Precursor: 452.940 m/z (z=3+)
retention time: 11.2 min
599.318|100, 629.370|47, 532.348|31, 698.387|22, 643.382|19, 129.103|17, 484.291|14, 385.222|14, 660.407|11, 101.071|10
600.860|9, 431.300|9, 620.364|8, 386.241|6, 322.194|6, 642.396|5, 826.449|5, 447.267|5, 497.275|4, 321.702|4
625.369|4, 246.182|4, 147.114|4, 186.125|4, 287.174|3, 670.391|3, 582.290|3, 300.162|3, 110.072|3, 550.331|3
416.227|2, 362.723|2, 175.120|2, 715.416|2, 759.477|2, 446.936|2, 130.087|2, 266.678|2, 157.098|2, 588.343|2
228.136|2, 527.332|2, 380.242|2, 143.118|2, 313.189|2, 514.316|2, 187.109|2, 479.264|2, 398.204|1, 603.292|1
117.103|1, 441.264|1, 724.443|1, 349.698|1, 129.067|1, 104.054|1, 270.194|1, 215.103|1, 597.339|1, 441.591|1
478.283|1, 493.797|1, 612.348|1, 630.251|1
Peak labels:
a2 129.103
b2 157.098
y1 175.120
parent-18^3 446.936
parent-17^3 447.267
y8^2 493.797
b5 527.332
y9^2 550.331
y5 588.343
y10^2 600.860
y11-18^2 620.364
y11^2 629.370
Best match: VGTIRIEGVKER, confident, 99%
PTMs: none
Explained intensity: 23%
Protein match: Bacterial regulatory s, gntR protein (DEACI_1973, A0A8S0Y3P3)
Organism: Acididesulfobacillus acetoxydans
Measured neutral mass: 1355.798 Da
Probable second peptide in the scan: RIDVDVQTGKVK (3+), giving y1 147.114, y2 246.182, b2 270.194, b3 385.222, y4 431.300, b4 484.291, y5 532.348, b5 599.318, y6 660.407, b6 698.387, y7 759.477, b7 826.449

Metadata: Sample source (organism): Acididesulfobacillus acetoxydans. Recorded for this sample: strain: DSM 29876; material: cells; medium: anoxic basal medium with glycerol and yeast extract; time: mid-exponential phase; treatment: nitrate as electron acceptor (20 mM nitrate). The protein sample was treated with trypsin for digestion. The spectra come from Orbitrap Exploris 480, and fragmentation was by HCD.